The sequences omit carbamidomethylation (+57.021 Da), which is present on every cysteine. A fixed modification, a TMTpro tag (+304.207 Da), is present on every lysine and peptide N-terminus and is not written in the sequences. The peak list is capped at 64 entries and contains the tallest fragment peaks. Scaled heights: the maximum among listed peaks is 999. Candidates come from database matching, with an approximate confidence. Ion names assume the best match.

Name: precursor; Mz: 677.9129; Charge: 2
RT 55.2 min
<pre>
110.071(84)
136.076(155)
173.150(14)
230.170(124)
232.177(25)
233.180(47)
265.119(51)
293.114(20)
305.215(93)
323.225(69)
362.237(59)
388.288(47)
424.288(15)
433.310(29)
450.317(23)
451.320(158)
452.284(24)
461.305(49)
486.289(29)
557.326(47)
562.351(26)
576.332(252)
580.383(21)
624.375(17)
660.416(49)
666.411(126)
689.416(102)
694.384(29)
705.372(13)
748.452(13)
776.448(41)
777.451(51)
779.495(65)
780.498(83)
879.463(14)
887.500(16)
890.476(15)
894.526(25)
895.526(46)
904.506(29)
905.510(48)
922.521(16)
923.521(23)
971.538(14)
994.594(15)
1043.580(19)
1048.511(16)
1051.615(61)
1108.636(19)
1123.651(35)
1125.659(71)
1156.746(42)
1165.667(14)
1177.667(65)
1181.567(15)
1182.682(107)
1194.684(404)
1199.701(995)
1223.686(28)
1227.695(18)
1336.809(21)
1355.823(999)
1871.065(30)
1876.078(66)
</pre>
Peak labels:
cleaved tag: 305.215
b1+: 362.237
a2+: 433.310
y1+: 451.320
b2+: 461.305
y2-NH3+: 562.351
b3+: 576.332
y3+: 666.411
b4+: 689.416
a5+: 748.452
b5+: 776.448
y4+: 779.495
y5+: 894.526
b6+: 904.506
Ranking:
  GVDLSQK [99%]
Modified residues: only the fixed ones
Chemical formula: C47[13C]14H105N11[15N]4O18
Precursor error: -0.0 ppm
Share of listed intensity explained: 20%
Bond coverage: 6 of 6
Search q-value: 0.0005
Protein's organism: Rattus norvegicus
Order not fixed by the main ion series: none

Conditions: Source organism: Rattus norvegicus. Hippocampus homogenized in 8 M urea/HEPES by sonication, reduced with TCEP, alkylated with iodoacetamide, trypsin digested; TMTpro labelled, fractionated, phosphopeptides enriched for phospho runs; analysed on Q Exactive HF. Recorded for this sample: material: hippocampus; time: young adult (8 weeks old at start); tmt mix: ethanol gavage and water gavage rats; fraction: 5. Proteolytic enzyme: trypsin. Mass spectrometer: Q Exactive HF.